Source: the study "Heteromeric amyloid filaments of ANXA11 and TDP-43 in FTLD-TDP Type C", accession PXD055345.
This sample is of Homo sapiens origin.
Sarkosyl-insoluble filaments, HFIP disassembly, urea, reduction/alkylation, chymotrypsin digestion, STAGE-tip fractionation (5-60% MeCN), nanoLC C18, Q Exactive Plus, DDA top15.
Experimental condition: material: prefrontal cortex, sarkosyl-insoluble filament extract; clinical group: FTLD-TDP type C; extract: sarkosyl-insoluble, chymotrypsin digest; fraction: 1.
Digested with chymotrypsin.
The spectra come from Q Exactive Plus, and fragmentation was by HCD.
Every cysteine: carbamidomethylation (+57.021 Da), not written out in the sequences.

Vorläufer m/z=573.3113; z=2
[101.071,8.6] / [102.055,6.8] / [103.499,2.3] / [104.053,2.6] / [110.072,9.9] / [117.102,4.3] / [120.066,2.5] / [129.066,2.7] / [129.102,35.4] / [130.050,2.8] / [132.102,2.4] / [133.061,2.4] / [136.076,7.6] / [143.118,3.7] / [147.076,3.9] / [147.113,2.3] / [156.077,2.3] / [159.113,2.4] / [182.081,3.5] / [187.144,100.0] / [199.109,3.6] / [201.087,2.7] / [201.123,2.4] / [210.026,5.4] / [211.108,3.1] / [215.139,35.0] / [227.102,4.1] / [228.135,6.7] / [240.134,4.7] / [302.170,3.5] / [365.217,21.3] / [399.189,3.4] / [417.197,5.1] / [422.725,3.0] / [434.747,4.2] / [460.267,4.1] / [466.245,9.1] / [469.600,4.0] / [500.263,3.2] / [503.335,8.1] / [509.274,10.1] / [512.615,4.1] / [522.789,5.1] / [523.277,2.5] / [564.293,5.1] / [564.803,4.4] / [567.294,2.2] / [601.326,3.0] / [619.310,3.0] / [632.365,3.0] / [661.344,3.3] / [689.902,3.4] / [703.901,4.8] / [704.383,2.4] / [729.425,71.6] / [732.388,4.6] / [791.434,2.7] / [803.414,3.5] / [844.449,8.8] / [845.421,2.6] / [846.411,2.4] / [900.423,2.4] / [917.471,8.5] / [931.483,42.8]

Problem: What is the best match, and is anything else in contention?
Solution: TLSDPETRVK, secure

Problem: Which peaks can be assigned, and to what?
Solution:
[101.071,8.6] unknown / [102.055,6.8] imm. E / [103.499,2.3] unknown / [104.053,2.6] unknown / [110.072,9.9] unknown / [117.102,4.3] unknown / [120.066,2.5] unknown / [129.066,2.7] unknown / [129.102,35.4] y1-18 / [130.050,2.8] unknown / [132.102,2.4] unknown / [133.061,2.4] unknown / [136.076,7.6] unknown / [143.118,3.7] unknown / [147.076,3.9] unknown / [147.113,2.3] y1 / [156.077,2.3] unknown / [159.113,2.4] unknown / [182.081,3.5] unknown / [187.144,100.0] a2 / [199.109,3.6] internal PE-28 / [201.087,2.7] unknown / [201.123,2.4] internal LS / [210.026,5.4] unknown / [211.108,3.1] unknown / [215.139,35.0] b2 / [227.102,4.1] internal PE / [228.135,6.7] unknown / [240.134,4.7] unknown / [302.170,3.5] b3 / [365.217,21.3] y6(2+) / [399.189,3.4] b4-18 / [417.197,5.1] b4 / [422.725,3.0] y7(2+) / [434.747,4.2] unknown / [460.267,4.1] unknown / [466.245,9.1] y8(2+) / [469.600,4.0] unknown / [500.263,3.2] b9(2+) / [503.335,8.1] y4 / [509.274,10.1] unknown / [512.615,4.1] unknown / [522.789,5.1] y9(2+) / [523.277,2.5] unknown / [564.293,5.1] unknown / [564.803,4.4] precursor-17(2+) / [567.294,2.2] unknown / [601.326,3.0] unknown / [619.310,3.0] unknown / [632.365,3.0] y5 / [661.344,3.3] unknown / [689.902,3.4] unknown / [703.901,4.8] unknown / [704.383,2.4] unknown / [729.425,71.6] y6 / [732.388,4.6] unknown / [791.434,2.7] unknown / [803.414,3.5] unknown / [844.449,8.8] y7 / [845.421,2.6] unknown / [846.411,2.4] unknown / [900.423,2.4] unknown / [917.471,8.5] unknown / [931.483,42.8] y8

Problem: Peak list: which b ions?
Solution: b2, b3, b4 and b9.